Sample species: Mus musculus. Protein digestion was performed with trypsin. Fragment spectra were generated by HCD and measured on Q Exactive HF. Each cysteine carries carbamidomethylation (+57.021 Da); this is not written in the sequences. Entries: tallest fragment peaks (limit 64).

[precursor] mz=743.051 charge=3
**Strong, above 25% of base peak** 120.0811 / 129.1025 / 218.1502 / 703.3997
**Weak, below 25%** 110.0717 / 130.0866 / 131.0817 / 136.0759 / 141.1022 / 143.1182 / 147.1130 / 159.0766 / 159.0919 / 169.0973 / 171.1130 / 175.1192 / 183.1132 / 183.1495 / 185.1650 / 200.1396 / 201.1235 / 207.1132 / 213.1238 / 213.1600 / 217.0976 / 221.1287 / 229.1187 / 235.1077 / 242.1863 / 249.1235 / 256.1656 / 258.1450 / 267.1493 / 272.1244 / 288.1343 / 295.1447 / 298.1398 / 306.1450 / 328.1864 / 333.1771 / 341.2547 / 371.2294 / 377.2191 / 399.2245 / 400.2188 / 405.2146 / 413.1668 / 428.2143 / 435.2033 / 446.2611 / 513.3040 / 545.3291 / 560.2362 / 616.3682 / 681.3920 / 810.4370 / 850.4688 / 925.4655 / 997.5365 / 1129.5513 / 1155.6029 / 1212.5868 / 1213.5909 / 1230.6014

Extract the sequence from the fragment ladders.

The 3+ precursor ion, m/z 743.051, has neutral mass 2226.131 Da.

The y series goes from the C-terminus, and its starting value is water plus a proton (19.018):
y1 147.1130: +128.0952 = K
y2 218.1502: +71.0372 = A
y3 333.1771: +115.0269 = D
y4 446.2611: +113.0840 = L/I
y5 545.3291: +99.0680 = V
y6 616.3682: +71.0391 = A
y7 703.3997: +87.0315 = S
y8 850.4688: +147.0691 = F
y9 997.5365: +147.0677 = F
y11 1155.6029: +158.0664 = a gap consistent with A + S, or G + T
MH+ minus the last y ion: 1071.54 = a stretch of undetermined residues

b ladder, read from the N-terminal end, beginning with a proton (1.007):
b2 242.1863: +241.1790 = a gap consistent with K + L/I
b3 341.2547: +99.0684 = V
b5 513.3040: +172.0493 = a gap consistent with D + G
b7 681.3920: +168.0880 = a gap consistent with A + P
b8 810.4370: +129.0450 = E
b9 925.4655: +115.0285 = D
b11 1129.5513: +204.0858 = a gap consistent with F + G
b12 1230.6014: +101.0501 = T

Joining the ladders at b 925.4655 and y 1155.6029: 147.08 = F
Joining the ladders at b 1129.5513 and y 1155.6029: 57.01 = G

These steps get as far as {241.1790}V{172.0493}{168.0880}EDFGTFFSAVLDAK, leaving the gaps open. Any L could be I.

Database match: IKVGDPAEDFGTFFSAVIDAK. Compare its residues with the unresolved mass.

241.1790: IK, 241.179 by calculation
172.0493: GD, 172.048 by calculation
168.0880: PA, 168.090 by calculation
Its calculated mass is 2226.121 Da, and the precursor gives 2226.131.

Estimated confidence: confident
Peak labels: y1 147.1130 | y2 218.1502 | y3 333.1771 | y4 446.2611 | y5 545.3291 | y6 616.3682 | y7 703.3997 | y8 850.4688 | y9 997.5365 | y11 1155.6029 | b2 242.1863 | b3 341.2547 | b5 513.3040 | b7 681.3920 | b8 810.4370 | b9 925.4655 | b11 1129.5513 | b12 1230.6014 | y1-18 129.1025 | y1-17 130.0866 | y2-18 200.1396 | y2-17 201.1235 | b12-18 1212.5868 | GT-28 internal 131.0817 | PA-28 internal 141.1022 | AV-28 internal 143.1182 | GT internal 159.0766 | PA internal 169.0973 | AV internal 171.1130 | VI-28 internal 185.1650 | FS-28 internal 207.1132 | VI internal 213.1600 | FS-18 internal 217.0976 | TF-28 internal 221.1287 | ID internal 229.1187 | FS internal 235.1077 | TF internal 249.1235 | SAV internal 258.1450 | FF-28 internal 267.1493 | VGD internal 272.1244 | FGT-18 internal 288.1343 | FF internal 295.1447 | PAE internal 298.1398 | FGT internal 306.1450 | VID internal 328.1864 | SAVI internal 371.2294 | AVID internal 399.2245 | KVGD internal 400.2188 | FSAV internal 405.2146 | DPAE internal 413.1668 | PAEDF internal 560.2362 | imm. F 120.0811 | b12-18 isotope 1213.5909